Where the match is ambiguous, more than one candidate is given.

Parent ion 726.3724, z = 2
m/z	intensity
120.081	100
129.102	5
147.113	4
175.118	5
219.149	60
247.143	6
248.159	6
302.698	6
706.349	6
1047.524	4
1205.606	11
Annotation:
- 120.081: immonium F
- 219.149: a2
- 1205.606: y12
- 248.159: y2
- 247.143: b2
- 706.349: y6
- 129.102: y1-H2O
- 147.113: y1
- 1047.524: y10
Possible sequences:
1) FVGTGGNLEETVTK (90%)
Elemental formula: C63H102N16O23 | Calculated monoisotopic mass: 1450.7304 Da | Mass error: -0.1 ppm | Observed mass: 1450.730 Da

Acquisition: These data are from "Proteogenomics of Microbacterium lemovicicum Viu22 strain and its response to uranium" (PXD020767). The origin of the sample is Microbacterium sp. LEw-1055. Recorded for this sample: strain: Viu22. Proteolysis: trypsin. The spectra were recorded on Q Exactive HF.